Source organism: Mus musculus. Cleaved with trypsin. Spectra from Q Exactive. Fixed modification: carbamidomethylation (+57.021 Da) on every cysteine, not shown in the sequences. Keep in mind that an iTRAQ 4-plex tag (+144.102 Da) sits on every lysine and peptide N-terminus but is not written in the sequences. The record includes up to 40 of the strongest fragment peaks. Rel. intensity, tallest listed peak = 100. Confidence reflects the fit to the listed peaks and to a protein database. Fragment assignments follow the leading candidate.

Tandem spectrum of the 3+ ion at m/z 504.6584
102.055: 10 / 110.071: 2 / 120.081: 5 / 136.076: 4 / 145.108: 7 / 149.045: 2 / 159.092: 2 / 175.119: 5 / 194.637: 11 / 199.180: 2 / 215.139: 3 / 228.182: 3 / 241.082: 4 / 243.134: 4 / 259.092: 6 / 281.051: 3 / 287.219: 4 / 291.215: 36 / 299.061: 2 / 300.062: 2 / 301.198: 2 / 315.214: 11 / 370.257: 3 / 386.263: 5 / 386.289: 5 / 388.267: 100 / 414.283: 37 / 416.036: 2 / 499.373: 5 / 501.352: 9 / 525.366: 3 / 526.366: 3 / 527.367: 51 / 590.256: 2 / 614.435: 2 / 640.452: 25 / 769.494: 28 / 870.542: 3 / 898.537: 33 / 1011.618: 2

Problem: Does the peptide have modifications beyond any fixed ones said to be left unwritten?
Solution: Nope.

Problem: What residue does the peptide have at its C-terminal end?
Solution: It is lysine (K).

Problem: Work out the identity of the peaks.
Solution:
- 291.215: y(1)
- 388.267: y(2)
- 194.637: y(2)²⁺
- 501.352: y(3)
- 614.435: y(4)
- 315.214: b(2)
- 414.283: b(3)
- 527.367: b(4)
- 640.452: b(5)
- 769.494: b(6)
- 898.537: b(7)
- 1011.618: b(8)
- 370.257: y(2)-H2O
- 287.219: a(2)
- 386.289: a(3)
- 499.373: a(4)
- 870.542: a(7)
- 215.139: int LE-CO
- 241.082: int EE-H2O
- 243.134: int LE
- 259.092: int EE
- 102.055: E immonium
- 145.108: cleaved tag

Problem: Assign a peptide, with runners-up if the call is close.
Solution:
* GIVLLEELLPK | secure, 99%

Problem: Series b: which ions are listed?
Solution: b2, b3, b4, b5, b6, b7 and b8.

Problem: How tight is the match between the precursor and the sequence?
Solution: The error is -2.9 ppm, given a calculated m/z of 504.6599.

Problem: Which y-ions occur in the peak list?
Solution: y1, y2, y3 and y4.